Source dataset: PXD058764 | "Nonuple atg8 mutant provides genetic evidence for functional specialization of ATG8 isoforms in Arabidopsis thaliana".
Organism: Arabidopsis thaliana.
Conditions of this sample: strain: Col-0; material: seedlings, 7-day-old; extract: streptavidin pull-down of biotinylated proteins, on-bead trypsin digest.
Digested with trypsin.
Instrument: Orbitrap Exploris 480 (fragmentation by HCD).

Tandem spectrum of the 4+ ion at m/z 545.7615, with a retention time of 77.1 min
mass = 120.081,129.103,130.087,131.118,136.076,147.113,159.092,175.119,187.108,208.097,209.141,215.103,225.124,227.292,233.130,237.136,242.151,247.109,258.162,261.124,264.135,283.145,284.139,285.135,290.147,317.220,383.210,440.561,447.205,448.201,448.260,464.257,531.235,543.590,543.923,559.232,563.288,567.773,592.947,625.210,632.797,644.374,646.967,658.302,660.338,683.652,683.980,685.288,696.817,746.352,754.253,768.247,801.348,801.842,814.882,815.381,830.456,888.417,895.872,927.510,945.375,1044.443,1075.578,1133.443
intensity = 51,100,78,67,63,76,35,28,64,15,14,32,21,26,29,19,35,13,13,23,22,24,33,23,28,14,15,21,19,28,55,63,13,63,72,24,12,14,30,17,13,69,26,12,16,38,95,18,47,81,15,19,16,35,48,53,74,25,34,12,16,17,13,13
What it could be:
  LQYFHVEEDRNWN[Deamidated]MGIK (prob. 95%)
Mass error: +0.6 ppm; Matched intensity: 45%; Bonds covered: 10 of 16; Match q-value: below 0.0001; Protein: Phospholipase D alpha 1 (PLDALPHA1, Q38882); Position in protein: 146-162; Species: Arabidopsis thaliana; Observed mass: 2179.017 Da; Order taken from the database: L1-Q2, D9-W12, G15-I16
Assigned peaks:
- 120.081: immonium F
- 129.103: y1-18
- 130.087: y1-17
- 136.076: immonium Y
- 147.113: y1
- 159.092: immonium W
- 225.124: b2-17
- 242.151: b2
- 317.220: y3
- 448.201: int(YFH)
- 448.260: y4
- 543.590: y13^3
- 543.923: y13^3 iso1
- 563.288: y5
- 567.773: y9^2
- 646.967: y15^3
- 696.817: y11^2
- 746.352: y12^2
- 814.882: y13^2
- 815.381: y13^2 iso1
- 888.417: y14^2